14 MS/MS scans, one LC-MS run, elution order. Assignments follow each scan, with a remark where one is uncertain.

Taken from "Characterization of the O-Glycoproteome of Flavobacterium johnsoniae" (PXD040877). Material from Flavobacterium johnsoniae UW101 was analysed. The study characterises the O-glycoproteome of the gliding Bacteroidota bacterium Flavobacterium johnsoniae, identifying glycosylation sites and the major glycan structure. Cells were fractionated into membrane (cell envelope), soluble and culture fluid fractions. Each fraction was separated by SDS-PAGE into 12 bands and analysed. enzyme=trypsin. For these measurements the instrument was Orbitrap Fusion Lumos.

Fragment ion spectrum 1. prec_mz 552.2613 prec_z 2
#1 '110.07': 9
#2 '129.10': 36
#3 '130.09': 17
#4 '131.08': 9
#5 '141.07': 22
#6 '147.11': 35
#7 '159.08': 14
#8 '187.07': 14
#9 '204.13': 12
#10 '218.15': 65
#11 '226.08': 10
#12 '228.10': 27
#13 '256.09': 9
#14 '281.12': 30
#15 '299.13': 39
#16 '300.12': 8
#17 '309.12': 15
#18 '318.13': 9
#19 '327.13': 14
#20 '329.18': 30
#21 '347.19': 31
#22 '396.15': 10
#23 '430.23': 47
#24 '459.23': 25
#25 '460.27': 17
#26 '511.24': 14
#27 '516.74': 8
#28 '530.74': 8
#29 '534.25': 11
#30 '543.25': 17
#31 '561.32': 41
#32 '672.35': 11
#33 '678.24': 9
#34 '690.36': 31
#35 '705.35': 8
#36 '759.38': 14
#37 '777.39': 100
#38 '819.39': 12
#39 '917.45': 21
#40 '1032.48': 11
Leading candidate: ADGT(-h2o)SETIEAK
Probability: 0.80
Runners-up: nothing close
Peak assignments: 129.10: y1-H2O; 130.09: y1-NH3; 141.07: internal-GT(-h2o); 147.11: y1; 159.08: a2; 187.07: b2; 218.15: y2; 226.08: b3-H2O; 228.10: internal-GT(-h2o)S; 256.09: internal-DGT(-h2o); 299.13: a4; 300.12: internal-T(-h2o)SE; 309.12: b4-H2O; 318.13: internal-SET; 327.13: b4; 329.18: y3-H2O; 347.19: y3; 396.15: b5-H2O; 459.23: y9++; 460.27: y4; 516.74: y10++; 543.25: p-H2O++; 561.32: y5; 672.35: y6-H2O; 690.36: y6; 759.38: y7-H2O; 777.39: y7; 917.45: y9; 1032.48: y10

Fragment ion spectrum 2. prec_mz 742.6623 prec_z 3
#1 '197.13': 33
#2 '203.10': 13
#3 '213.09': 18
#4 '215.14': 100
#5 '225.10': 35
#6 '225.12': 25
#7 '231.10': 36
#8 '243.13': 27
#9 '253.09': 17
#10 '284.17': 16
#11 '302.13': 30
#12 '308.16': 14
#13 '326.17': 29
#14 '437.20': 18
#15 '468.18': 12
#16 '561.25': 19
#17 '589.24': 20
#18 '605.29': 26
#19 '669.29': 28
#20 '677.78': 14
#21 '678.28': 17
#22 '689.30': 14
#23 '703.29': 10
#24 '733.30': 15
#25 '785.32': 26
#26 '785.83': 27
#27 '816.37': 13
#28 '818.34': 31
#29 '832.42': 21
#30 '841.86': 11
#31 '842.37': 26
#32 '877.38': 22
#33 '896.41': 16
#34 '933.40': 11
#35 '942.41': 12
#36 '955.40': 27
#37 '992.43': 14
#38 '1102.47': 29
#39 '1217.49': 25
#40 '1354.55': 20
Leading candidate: ELTEALSQHDFHEQNM(diox)HK
Probability: 0.85
Runners-up: nothing close
Error: -7.0 ppm; Matched intensity: 74%; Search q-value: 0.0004; Taxon: Flavobacterium johnsoniae
Peak assignments: 203.10: internal-TE-CO; 213.09: internal-TE-H2O; 215.14: a2; 225.10: internal-HD-CO; 225.12: b2-H2O; 231.10: internal-TE; 243.13: b2; 253.09: internal-HD; 284.17: y2; 302.13: internal-TEA; 326.17: b3-H2O; 468.18: internal-SQHD; 561.25: y4; 677.78: y10++; 678.28: y10++ 13C; 689.30: y5; 733.30: y11-NH3++; 785.32: y12++; 785.83: y12++ 13C; 818.34: y6; 841.86: y13++; 877.38: y14++; 933.40: y15-NH3++; 955.40: y7; 992.43: y16++; 1102.47: y8; 1217.49: y9; 1354.55: y10

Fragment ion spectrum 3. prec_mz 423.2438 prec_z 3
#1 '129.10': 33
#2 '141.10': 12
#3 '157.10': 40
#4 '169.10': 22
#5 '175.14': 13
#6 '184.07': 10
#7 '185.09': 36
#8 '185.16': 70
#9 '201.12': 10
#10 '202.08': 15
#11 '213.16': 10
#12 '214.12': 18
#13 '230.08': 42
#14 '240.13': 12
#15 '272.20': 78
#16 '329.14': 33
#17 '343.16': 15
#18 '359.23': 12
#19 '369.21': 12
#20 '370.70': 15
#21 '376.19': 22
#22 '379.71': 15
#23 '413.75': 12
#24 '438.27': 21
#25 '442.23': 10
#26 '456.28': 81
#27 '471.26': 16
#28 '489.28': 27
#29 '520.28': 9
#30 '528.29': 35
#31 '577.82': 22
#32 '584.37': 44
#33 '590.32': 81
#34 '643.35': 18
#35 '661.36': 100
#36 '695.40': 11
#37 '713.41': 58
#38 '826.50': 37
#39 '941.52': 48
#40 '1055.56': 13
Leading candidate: no reliable match

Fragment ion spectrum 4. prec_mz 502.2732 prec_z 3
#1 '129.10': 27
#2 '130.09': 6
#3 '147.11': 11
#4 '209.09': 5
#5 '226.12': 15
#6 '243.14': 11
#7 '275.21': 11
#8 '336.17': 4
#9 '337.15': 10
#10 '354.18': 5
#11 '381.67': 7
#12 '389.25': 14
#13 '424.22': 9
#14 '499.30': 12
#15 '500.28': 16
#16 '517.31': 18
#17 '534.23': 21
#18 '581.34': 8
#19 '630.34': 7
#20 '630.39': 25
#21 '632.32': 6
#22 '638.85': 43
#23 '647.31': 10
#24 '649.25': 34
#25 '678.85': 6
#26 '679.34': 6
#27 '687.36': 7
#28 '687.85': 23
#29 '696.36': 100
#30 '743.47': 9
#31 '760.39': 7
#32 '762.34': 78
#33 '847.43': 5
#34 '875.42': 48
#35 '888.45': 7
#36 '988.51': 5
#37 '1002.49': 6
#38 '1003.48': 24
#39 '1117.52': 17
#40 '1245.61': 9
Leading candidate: LN(deam)DRFDILQNKK
Probability: 0.99
Runners-up: nothing close
Error: -4.5 ppm; Matched intensity: 75%; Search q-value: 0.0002; Taxon: Flavobacterium johnsoniae
Peak assignments: 129.10: y1-H2O; 130.09: y1-NH3; 147.11: y1; 243.14: internal-NK; 275.21: y2; 381.67: b6++; 389.25: y3; 499.30: y4-H2O; 500.28: y4-NH3; 517.31: y4; 534.23: internal-N(deam)DRF; 581.34: y9++; 630.34: y10-NH3++; 630.39: y5; 638.85: y10++; 647.31: b5; 687.36: y11-H2O++; 687.85: y11-NH3++; 696.36: y11++; 743.47: y6; 762.34: b6; 847.43: a7; 875.42: b7; 988.51: b8

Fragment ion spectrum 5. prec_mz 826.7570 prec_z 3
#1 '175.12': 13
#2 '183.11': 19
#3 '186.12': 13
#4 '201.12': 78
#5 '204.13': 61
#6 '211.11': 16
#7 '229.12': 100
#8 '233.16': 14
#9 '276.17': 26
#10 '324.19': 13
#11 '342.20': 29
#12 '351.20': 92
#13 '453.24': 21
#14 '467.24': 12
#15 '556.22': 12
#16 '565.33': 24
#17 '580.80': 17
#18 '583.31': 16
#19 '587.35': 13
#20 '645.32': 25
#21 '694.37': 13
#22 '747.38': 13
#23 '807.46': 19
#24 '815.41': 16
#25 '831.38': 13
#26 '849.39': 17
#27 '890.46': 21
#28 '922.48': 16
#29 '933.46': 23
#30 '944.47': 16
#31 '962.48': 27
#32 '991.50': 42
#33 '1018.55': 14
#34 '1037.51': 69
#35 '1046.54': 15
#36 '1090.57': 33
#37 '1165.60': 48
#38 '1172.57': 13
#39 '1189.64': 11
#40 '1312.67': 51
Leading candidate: (+26)-IRHEQGWINEVVTSTDELVAR
Probability: 0.60
Runners-up: nothing close
Peak assignments: 175.12: y1; 324.19: internal-ELV-H2O; 342.20: internal-ELV; 467.24: b7++; 580.80: b9++; 587.35: y5; 645.32: b10++; 747.38: b6; 890.46: y8; 933.46: b7; 991.50: y9; 1018.55: a8; 1046.54: b8; 1090.57: y10; 1189.64: y11

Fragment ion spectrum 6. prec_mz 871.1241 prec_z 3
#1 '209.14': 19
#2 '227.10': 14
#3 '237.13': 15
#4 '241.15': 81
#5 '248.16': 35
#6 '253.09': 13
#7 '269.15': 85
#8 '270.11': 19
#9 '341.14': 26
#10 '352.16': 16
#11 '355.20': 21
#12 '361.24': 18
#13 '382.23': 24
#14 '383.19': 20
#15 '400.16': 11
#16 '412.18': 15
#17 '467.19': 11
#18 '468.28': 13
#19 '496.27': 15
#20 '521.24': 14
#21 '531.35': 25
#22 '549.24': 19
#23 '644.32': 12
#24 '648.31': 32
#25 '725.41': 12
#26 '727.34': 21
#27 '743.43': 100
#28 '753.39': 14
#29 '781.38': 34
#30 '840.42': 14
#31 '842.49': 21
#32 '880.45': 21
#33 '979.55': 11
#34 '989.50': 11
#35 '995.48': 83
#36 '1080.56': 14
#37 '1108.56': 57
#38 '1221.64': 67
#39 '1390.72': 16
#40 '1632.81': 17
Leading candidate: (+26)-ELLFDHVDILPENAHVPDGLLTK
Probability: 0.90
Runners-up: nothing close
Error: -7.2 ppm; Matched intensity: 91%; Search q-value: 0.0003; Taxon: Flavobacterium johnsoniae
Peak assignments: 209.14: internal-HV-CO; 227.10: internal-PE; 237.13: internal-HV; 241.15: a2; 248.16: y2; 253.09: internal-DH; 269.15: b2; 270.11: internal-PDG; 341.14: internal-PEN; 352.16: internal-DHV; 361.24: y3; 382.23: b3; 383.19: internal-PDGL; 400.16: internal-FDH; 412.18: internal-PENA; 467.19: internal-DHVD; 496.27: internal-PDGLL; 531.35: y5; 549.24: internal-PENAH; 644.32: b5; 648.31: internal-PENAHV; 725.41: y7-H2O; 743.43: y7; 753.39: a6; 781.38: b6; 842.49: y8; 880.45: b7; 979.55: y9; 995.48: b8; 1080.56: a9; 1108.56: b9; 1221.64: b10; 1390.72: y13; 1632.81: b14

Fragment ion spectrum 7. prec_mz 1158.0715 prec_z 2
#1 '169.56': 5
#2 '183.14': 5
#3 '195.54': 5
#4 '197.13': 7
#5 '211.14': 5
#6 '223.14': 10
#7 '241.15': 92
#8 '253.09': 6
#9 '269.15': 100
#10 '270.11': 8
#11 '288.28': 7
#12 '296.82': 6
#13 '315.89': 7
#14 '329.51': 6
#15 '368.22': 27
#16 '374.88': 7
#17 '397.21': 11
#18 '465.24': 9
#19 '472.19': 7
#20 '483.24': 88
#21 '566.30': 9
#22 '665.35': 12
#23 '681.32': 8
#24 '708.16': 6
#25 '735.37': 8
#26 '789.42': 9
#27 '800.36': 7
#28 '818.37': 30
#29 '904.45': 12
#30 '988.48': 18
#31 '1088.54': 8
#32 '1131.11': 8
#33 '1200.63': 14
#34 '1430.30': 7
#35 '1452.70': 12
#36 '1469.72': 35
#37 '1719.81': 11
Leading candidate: (+26)-EIVDISYPGDIVGLHDTGNFK
Probability: 0.90
Runners-up: nothing close
Error: -8.5 ppm; Matched intensity: 78%; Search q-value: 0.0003; Taxon: Flavobacterium johnsoniae
Peak assignments: 241.15: a2; 253.09: internal-HD; 269.15: b2; 270.11: internal-PGD; 368.22: b3; 465.24: b4-H2O; 483.24: b4; 566.30: y5; 665.35: b6-H2O; 681.32: y6; 735.37: y14++; 800.36: y7-H2O; 818.37: y7; 988.48: y9; 1200.63: y11; 1452.70: y14-NH3; 1469.72: y14; 1719.81: y16

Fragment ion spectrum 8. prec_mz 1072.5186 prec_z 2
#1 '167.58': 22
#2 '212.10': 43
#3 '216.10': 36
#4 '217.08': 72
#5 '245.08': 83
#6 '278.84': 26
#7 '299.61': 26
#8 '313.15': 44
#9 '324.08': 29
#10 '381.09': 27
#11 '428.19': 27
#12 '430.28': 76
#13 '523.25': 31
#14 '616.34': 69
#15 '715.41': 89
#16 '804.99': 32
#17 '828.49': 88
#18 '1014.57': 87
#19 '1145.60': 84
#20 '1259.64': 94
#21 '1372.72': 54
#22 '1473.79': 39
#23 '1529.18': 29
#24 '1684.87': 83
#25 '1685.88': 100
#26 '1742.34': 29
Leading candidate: DESQPNTLNMWIVADNLR(me2)
Probability: 0.85
Runners-up: nothing close
Error: -6.6 ppm; Matched intensity: 80%; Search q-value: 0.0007; Taxon: Flavobacterium johnsoniae
Peak assignments: 212.10: internal-PN; 216.10: internal-SQ; 217.08: a2; 245.08: b2; 313.15: internal-SQP; 430.28: y3; 616.34: y5; 715.41: y6; 828.49: y7; 1014.57: y8; 1145.60: y9; 1259.64: y10; 1372.72: y11; 1473.79: y12; 1684.87: y14; 1685.88: y14 13C

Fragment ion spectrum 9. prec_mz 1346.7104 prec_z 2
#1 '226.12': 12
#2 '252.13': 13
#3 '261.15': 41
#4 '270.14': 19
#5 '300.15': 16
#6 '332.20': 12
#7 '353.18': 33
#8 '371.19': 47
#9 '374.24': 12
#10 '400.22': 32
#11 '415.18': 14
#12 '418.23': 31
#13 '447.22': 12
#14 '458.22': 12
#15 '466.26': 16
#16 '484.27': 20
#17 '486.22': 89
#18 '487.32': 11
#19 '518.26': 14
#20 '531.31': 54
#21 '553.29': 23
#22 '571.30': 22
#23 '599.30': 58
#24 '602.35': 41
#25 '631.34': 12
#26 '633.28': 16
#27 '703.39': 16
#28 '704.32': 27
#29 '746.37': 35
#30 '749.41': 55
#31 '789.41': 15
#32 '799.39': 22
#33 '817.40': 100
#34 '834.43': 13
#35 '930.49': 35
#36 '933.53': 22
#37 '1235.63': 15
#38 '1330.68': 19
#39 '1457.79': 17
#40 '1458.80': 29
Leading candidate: (ac)-LNTLSLGNSGVHPSVINLMSELINK
Probability: 0.40
Runners-up: nothing close
Peak assignments: 252.13: b2-H2O; 261.15: y2; 270.14: b2; 353.18: b3-H2O; 371.19: b3; 374.24: y3; 466.26: b4-H2O; 484.27: b4; 487.32: y4; 553.29: b5-H2O; 571.30: b5; 703.39: y6; 789.41: y14-NH3++; 817.40: y7-NH3; 834.43: y7; 930.49: y8-NH3; 1235.63: b12; 1457.79: y13; 1458.80: y13 13C

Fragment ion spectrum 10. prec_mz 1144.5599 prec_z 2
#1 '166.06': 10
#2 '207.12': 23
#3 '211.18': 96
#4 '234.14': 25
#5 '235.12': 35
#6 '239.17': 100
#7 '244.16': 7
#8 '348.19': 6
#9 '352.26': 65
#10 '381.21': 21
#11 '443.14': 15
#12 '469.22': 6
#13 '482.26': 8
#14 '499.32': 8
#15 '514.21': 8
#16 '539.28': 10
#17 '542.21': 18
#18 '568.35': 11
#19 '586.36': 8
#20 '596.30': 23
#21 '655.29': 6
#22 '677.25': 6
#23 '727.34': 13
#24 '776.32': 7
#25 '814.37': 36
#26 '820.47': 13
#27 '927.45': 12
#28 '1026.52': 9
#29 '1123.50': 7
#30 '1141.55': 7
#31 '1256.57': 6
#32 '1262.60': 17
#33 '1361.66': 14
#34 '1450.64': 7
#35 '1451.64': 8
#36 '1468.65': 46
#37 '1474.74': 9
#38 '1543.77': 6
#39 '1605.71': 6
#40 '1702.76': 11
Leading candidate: (+26)-VILFSPHPDDDVISMGGTFSK
Probability: 0.85
Runners-up: nothing close
Error: -6.2 ppm; Matched intensity: 95%; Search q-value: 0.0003; Taxon: Flavobacterium johnsoniae
Peak assignments: 207.12: internal-PH-CO; 211.18: a2; 234.14: y2; 235.12: internal-PH; 239.17: b2; 348.19: internal-LFS; 352.26: b3; 381.21: y3; 443.14: internal-PDDD; 469.22: internal-FSPH; 482.26: y4; 499.32: b4; 539.28: y5; 542.21: internal-PDDDV; 568.35: b5-H2O; 586.36: b5; 596.30: y6; 655.29: internal-PDDDVI; 677.25: internal-PHPDDD; 727.34: y7; 814.37: y8; 820.47: b7; 927.45: y9; 1026.52: y10; 1141.55: y11; 1256.57: y12; 1262.60: b11; 1361.66: b12; 1450.64: y14-H2O; 1451.64: y14-H2O 13C; 1468.65: y14; 1474.74: b13; 1543.77: b14-H2O; 1605.71: y15; 1702.76: y16

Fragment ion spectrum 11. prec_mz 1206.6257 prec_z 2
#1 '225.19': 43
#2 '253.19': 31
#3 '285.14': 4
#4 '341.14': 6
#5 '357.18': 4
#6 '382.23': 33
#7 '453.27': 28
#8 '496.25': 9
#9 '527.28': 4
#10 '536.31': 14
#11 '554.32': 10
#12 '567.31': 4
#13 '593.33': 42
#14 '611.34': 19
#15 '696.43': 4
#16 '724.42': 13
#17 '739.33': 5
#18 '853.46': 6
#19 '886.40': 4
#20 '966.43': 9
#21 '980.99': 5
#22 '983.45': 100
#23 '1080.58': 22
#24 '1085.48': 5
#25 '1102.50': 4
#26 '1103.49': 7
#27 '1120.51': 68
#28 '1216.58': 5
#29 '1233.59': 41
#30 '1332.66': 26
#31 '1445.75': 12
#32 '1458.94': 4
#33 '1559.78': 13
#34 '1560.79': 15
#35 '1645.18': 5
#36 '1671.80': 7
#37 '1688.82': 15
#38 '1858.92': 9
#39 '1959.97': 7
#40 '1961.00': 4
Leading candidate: (+26)-LLEATGIENLVIHPFNESFSR
Probability: 0.90
Runners-up: nothing close
Error: -4.8 ppm; Matched intensity: 94%; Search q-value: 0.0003; Taxon: Flavobacterium johnsoniae
Peak assignments: 225.19: a2; 253.19: b2; 357.18: internal-IEN; 382.23: b3; 453.27: b4; 496.25: y4; 536.31: b5-H2O; 554.32: b5; 593.33: b6-H2O; 611.34: b6; 696.43: a7; 724.42: b7; 739.33: y6; 853.46: b8; 886.40: y7; 966.43: y8-NH3; 983.45: y8; 1080.58: b10; 1102.50: y9-H2O; 1103.49: y9-NH3; 1120.51: y9; 1216.58: y10-NH3; 1233.59: y10; 1332.66: y11; 1445.75: y12; 1559.78: y13; 1560.79: y13 13C; 1671.80: y14-NH3; 1688.82: y14; 1858.92: y16; 1959.97: y17

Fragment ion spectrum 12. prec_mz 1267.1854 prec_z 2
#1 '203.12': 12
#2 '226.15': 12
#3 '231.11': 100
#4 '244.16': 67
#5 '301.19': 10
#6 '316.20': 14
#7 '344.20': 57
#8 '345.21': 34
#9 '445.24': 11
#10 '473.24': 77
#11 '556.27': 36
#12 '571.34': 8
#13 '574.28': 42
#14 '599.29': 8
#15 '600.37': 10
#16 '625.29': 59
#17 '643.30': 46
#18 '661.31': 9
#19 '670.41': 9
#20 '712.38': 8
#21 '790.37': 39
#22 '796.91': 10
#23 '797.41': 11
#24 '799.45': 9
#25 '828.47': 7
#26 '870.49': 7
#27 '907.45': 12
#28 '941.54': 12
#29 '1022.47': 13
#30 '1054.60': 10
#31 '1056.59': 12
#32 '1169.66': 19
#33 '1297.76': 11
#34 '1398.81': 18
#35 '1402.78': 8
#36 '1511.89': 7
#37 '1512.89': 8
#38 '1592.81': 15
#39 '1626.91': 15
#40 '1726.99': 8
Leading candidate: (+26)-FGIETSFVDITKLDIVEAAITPK
Probability: 0.90
Runners-up: nothing close
Error: -6.5 ppm; Matched intensity: 83%; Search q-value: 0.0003; Taxon: Flavobacterium johnsoniae
Peak assignments: 203.12: a2; 226.15: y2-H2O; 231.11: b2; 244.16: y2; 316.20: a3; 344.20: b3; 345.21: y3; 445.24: a4; 473.24: b4; 556.27: b5-H2O; 574.28: b5; 600.37: y6; 643.30: b6-H2O; 661.31: b6; 712.38: y7-NH3; 790.37: b7-H2O; 796.91: b14++; 797.41: b14++ 13C; 828.47: y8; 907.45: b8; 1022.47: b9; 1056.59: y10; 1169.66: y11; 1297.76: y12; 1398.81: y13; 1511.89: y14; 1512.89: y14 13C; 1592.81: b14; 1626.91: y15

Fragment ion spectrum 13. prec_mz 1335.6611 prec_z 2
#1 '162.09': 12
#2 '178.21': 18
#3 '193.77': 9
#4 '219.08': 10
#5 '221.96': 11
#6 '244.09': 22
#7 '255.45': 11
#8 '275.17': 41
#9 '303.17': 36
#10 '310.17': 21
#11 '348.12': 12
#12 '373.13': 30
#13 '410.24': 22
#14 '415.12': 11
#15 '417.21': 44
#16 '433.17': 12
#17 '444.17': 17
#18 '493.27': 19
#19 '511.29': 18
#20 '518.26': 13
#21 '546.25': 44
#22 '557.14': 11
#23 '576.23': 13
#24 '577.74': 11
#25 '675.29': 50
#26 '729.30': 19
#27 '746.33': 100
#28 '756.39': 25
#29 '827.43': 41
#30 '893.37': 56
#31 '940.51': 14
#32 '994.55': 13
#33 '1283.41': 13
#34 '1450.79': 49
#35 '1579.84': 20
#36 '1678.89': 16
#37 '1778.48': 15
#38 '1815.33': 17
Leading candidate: (+26)-LYNEEAM(ox)VVEPAGALTIAALDFYK
Probability: 0.90
Runners-up: nothing close
Error: -8.3 ppm; Matched intensity: 79%; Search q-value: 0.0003; Taxon: Flavobacterium johnsoniae
Peak assignments: 219.08: internal-AM(ox); 244.09: internal-NE; 275.17: a2; 303.17: b2; 310.17: y2; 348.12: internal-EAM(ox); 373.13: internal-NEE; 410.24: internal-PAGAL; 417.21: b3; 444.17: internal-NEEA; 511.29: internal-PAGALT; 518.26: a4; 546.25: b4; 675.29: b5; 729.30: b6-NH3; 746.33: b6; 756.39: y6; 827.43: y7; 893.37: b7; 940.51: y8; 1450.79: y14; 1579.84: y15; 1678.89: y16

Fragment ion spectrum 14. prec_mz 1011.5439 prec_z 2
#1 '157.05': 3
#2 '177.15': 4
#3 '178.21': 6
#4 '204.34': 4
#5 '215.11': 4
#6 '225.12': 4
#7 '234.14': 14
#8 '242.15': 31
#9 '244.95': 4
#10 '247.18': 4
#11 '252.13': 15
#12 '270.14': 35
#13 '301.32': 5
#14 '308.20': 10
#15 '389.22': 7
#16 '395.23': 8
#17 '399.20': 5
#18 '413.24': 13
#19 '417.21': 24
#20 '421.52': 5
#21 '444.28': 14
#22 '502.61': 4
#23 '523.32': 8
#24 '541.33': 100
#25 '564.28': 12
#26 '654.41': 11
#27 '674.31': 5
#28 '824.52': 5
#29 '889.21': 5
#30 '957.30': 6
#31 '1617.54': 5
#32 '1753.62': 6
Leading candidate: (ac)-NIFFLTADSFGILPPISK
Probability: 0.40
Runners-up: nothing close
Peak assignments: 234.14: y2; 242.15: a2; 252.13: b2-H2O; 270.14: b2; 308.20: internal-LPP; 389.22: a3; 395.23: internal-PPIS; 399.20: b3-H2O; 417.21: b3; 444.28: y4; 523.32: y5-H2O; 541.33: y5; 564.28: b4; 654.41: y6; 824.52: y8